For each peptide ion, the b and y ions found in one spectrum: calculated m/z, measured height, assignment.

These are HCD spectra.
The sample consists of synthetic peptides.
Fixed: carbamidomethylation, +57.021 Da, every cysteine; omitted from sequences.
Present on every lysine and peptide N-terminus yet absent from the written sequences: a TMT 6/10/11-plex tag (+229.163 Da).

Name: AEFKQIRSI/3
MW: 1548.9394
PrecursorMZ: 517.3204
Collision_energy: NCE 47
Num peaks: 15
132.102 130 y1
219.134 130 y2
301.207 370 b1
308.692 10 y5^2
375.235 190 y3
430.250 839 b2
467.792 999 b4^2
487.321 30 y6^2
488.319 90 y4
531.821 529 b5^2
560.856 60 y7^2
577.318 250 b3
588.363 160 b6^2
616.378 120 y5
625.377 40 y8^2

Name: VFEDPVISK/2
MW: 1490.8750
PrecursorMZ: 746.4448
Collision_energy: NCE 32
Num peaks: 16
329.239 260 b1
376.276 90 y1
463.308 200 y2
476.307 80 b2
576.392 140 y3
605.350 150 b3
675.460 30 y4
720.377 999 b4
772.513 989 y5
817.429 40 b5
887.540 140 y6
916.498 120 b6
1016.583 70 y7
1029.582 100 b7
1116.614 40 b8
1163.651 220 y8

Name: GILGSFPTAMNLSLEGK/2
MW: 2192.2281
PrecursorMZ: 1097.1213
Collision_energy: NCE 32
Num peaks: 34
287.192 220 b1
376.276 180 y1
400.276 529 b2
433.297 609 y2
513.360 440 b3
562.340 320 y3
570.381 310 b4
657.413 689 b5
675.424 210 y4
695.384 30 y11^2
762.456 390 y5
768.918 20 y12^2
804.482 759 b6
875.540 170 y6
901.534 20 b7
989.583 240 y7
1002.582 140 b8
1073.619 190 b9
1120.623 230 y8
1191.661 170 y9
1204.660 140 b10
1292.708 90 y10
1318.703 170 b11
1389.761 999 y11
1431.787 120 b12
1518.819 120 b13
1536.829 200 y12
1623.861 110 y13
1631.903 60 b14
1680.883 250 y14
1760.945 100 b15
1793.967 150 y15
1817.967 30 b16
1907.051 10 y16